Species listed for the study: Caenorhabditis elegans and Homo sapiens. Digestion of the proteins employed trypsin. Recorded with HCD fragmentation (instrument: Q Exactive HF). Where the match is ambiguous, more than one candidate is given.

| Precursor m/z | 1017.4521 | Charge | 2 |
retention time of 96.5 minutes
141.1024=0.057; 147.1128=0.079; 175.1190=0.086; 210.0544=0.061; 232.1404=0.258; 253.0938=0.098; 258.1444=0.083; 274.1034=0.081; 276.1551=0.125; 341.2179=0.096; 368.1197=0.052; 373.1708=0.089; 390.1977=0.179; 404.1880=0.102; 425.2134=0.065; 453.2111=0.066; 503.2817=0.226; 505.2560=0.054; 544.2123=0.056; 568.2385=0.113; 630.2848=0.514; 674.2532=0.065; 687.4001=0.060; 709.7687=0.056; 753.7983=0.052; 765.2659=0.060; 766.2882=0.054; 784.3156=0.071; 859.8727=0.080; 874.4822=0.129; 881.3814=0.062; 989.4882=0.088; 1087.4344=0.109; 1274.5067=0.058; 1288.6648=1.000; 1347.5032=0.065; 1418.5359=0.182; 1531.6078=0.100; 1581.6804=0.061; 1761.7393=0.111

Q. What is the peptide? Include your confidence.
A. LSDHDSESTDMEAILNEK - almost certain

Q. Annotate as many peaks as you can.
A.
503.2817 y4
1418.5359 b13
390.1977 y3
276.1551 y2
568.2385 b5
1087.4344 b10
1531.6078 b14
341.2179 int ILN
373.1708 y3-NH3
258.1444 y2-H2O
859.8727 y15 2+
147.1128 y1
784.3156 b7
453.2111 b4
1347.5032 b12
425.2134 a4
674.2532 b12 2+
1581.6804 y14
687.4001 y6
709.7687 b13 2+
544.2123 b10 2+
766.2882 b7-H2O
368.1197 int DHD

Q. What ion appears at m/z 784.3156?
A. Peak at m/z 784.3156, assigned b7: the first 7 residues (LSDHDSE), charge 1+.